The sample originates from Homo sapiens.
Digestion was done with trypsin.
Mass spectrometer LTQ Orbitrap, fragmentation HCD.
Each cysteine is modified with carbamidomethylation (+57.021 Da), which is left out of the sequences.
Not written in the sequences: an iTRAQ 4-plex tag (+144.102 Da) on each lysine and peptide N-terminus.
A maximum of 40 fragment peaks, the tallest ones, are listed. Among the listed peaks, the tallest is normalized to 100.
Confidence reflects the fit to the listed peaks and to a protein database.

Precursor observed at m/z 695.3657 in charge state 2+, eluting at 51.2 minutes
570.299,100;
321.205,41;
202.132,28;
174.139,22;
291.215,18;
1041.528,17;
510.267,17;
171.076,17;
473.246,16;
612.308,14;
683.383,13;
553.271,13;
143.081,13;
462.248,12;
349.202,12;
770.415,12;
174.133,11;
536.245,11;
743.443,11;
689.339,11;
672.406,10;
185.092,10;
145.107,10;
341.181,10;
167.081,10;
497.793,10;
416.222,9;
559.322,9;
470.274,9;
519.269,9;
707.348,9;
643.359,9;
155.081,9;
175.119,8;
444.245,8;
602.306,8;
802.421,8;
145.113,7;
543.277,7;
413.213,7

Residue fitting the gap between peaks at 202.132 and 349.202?
The gap is 147.070, which matches phenylalanine (F), residue mass 147.068.

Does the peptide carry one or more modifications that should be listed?
Yes. Modification(s): oxidation on P3.

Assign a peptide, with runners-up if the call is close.
GFP(ox)GTSLPGPSGR
Est. probability: 90%
Next best: none

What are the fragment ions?
y1+ at 175.12; y4+ at 416.22; y5+ at 473.25; y6+ at 570.30; y7+ at 683.38; y8+ at 770.42; y11+ at 1041.53; b1+ at 202.13; b2+ at 349.20; b3+ at 462.25; b4+ at 519.27; b6+ at 707.35; y6-NH3+ at 553.27; b5-H2O+ at 602.31; b6-H2O+ at 689.34; b7-H2O+ at 802.42; a1+ at 174.13; a2+ at 321.21; int. P(ox)G-CO at 143.08; int. PG at 155.08; int. PS-H2O at 167.08; int. P(ox)G at 171.08; int. PS at 185.09; intact tag at 145.11

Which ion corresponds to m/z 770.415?
m/z 770.415 is y8+: the last 8 residues (SLPGPSGR), charge 1+.

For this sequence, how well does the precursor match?
The m/z should be 695.3658 in theory, so the error is -0.1 ppm.